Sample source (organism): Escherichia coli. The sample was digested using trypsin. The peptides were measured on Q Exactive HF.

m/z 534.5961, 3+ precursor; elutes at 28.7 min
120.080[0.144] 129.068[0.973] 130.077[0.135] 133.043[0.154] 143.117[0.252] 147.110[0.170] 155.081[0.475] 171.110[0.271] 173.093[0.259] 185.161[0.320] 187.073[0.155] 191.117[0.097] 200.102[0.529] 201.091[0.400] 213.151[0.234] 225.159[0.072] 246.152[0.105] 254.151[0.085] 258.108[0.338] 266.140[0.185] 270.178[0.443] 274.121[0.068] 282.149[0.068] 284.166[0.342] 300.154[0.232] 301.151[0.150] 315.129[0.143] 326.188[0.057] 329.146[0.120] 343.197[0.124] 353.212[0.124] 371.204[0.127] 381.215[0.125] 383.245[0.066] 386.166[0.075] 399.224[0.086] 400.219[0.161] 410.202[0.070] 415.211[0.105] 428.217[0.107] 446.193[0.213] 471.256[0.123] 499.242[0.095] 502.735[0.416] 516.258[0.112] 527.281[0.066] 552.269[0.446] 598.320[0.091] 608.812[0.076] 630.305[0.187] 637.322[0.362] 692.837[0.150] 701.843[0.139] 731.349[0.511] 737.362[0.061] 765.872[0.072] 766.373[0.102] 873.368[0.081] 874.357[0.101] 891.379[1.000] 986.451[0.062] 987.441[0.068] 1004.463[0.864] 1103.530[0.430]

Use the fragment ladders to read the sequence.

With m/z 534.5961 and charge 3+, the precursor has a neutral mass of 1600.766 Da.

The y series is read from the C-terminus and starts from water plus a proton (19.018):
y(n) 415.211: +396.193 = a gap, left open
y(n) 516.258: +101.047 = T
y(n) 630.305: +114.047 = N
y(n) 731.349: +101.044 = T
y(n) 891.379: +160.030 = C(+57.02)
y(n) 1004.463: +113.084 = L/I
y(n) 1103.530: +99.067 = V
From the end of the y ladder to the whole peptide (MH+): 498.24 = a gap, left open

Reading the b ions from the N-terminus, with a proton (1.007) as the start:
b(n) 129.068: +128.061 = maybe Q, or A + G; order not shown
b(n) 200.102: +71.034 = A
b(n) 329.146: +129.044 = E
b(n) 386.166: +57.020 = G
b(n) 598.320: +212.154 = maybe L/I + V; order not shown

Joining the ladders at b 386.166 and y 1103.530: 113.09 = L/I

Putting the steps together: <gap 128.061>AEGLVLC[Carbamidomethyl]TNT<gap 396.193>. This is not a full sequence. Each L may be isoleucine.

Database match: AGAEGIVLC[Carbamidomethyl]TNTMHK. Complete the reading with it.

AG weighs 128.059, for the gap of 128.061.
MHK weighs 396.194, for the gap of 396.193.
Calculated mass 1600.770 Da; observed 1600.766 Da.

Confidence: almost certain, 99%
Peak labels: 129.068 (b2) | 133.043 (C(cam) immonium) | 200.102 (b3) | 258.108 (int(GAE)) | 270.178 (int(GIV)) | 274.121 (int(LC[Carbamidomethyl])) | 300.154 (int(EGI)) | 301.151 (a4) | 315.129 (int(GAEG)) | 329.146 (b4) | 386.166 (b5) | 399.224 (int(EGIV)) | 415.211 (y3) | 446.193 (y7++) | 502.735 (y8++) | 516.258 (y4) | 552.269 (y9++) | 598.320 (b7) | 608.812 (y10++) | 630.305 (y5) | 637.322 (y11++) | 692.837 (y12-H2O++) | 701.843 (y12++) | 731.349 (y6) | 737.362 (y13++) | 765.872 (y14++) | 766.373 (y14++ 13C) | 873.368 (y7-H2O) | 874.357 (y7-NH3) | 891.379 (y7) | 986.451 (y8-H2O) | 987.441 (y8-NH3) | 1004.463 (y8) | 1103.530 (y9)